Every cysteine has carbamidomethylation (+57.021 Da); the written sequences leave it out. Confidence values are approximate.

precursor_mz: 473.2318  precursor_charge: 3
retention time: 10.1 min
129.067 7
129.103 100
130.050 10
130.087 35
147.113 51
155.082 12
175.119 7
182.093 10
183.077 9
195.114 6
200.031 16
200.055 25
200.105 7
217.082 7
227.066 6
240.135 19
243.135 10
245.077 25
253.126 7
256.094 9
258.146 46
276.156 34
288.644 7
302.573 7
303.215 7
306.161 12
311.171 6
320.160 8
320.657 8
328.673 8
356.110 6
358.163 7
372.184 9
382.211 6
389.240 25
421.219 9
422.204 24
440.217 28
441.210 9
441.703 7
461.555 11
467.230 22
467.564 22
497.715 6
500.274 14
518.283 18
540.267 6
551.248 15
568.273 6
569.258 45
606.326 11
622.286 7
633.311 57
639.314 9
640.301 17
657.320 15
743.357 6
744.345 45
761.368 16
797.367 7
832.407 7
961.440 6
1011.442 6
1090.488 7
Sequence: QAKEEAQDEIEK
Match confidence: firm, 99%
Modified residues: none
Theoretical neutral mass: 1416.6733 Da
Share of listed intensity explained: 72%
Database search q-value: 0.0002
Protein match: Dolichol-phosphate mannosyltransferase subunit 1 (GEV33_010239, A0A8J6HF66)
Residues: 874-885
Species: Tenebrio molitor
Stretches of unproven order: Q1-A2
What each peak is:
- 129.103: y1-H2O
- 633.311: y5
- 147.113: y1
- 258.146: y2-H2O
- 569.258: b5-NH3
- 744.345: y6-NH3
- 130.087: y1-NH3
- 276.156: y2
- 440.217: b4-NH3
- 245.077: DE internal
- 389.240: y3
- 467.564: prec-H2O^3+i
- 467.230: prec-H2O^3
- 518.283: y4
- 640.301: b6-NH3
- 761.368: y6
- 657.320: b6
- 500.274: y4-H2O
- 243.135: EI internal
- 182.093: b2-H2O
- 639.314: b6-H2O
- 372.184: y6-H2O^2
- 183.077: b2-NH3
- 320.160: b6-H2O^2
- 1090.488: y9
- 217.082: DE-CO internal
- 441.703: b8-H2O^2
- 358.163: DEI internal
- 200.105: b2
- 832.407: y7
- 1011.442: b9-H2O
- 743.357: y6-H2O
- 311.171: b3-NH3
- 568.273: b5-H2O
- 227.066: DE-H2O internal

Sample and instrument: Sample source (organism): Tenebrio molitor. Sample conditions: material: ovary; time: 1 days post-eclosion. Enzyme used for proteolysis: trypsin. Instrument: Q Exactive HF, HCD.